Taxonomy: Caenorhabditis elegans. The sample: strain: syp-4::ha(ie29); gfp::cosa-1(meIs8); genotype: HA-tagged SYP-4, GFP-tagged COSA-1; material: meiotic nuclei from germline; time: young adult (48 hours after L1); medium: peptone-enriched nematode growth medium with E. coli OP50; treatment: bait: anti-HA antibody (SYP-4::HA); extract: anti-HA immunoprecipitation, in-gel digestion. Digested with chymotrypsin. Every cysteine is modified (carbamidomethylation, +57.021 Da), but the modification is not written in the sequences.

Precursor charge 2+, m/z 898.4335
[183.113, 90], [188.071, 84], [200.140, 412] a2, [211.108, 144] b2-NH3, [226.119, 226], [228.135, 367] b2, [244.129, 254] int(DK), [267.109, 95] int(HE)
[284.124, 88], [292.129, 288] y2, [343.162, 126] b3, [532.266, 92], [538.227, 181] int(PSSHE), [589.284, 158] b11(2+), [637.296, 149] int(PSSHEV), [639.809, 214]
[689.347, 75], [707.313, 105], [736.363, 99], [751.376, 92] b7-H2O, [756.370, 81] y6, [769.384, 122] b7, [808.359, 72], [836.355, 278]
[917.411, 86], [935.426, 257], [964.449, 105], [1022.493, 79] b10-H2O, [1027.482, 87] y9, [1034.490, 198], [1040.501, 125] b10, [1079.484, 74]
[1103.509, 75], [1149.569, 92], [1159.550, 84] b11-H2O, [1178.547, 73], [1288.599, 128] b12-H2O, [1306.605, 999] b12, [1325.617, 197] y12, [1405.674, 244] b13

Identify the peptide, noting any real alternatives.
  NLDKPSNPSSHEVVSW (99%)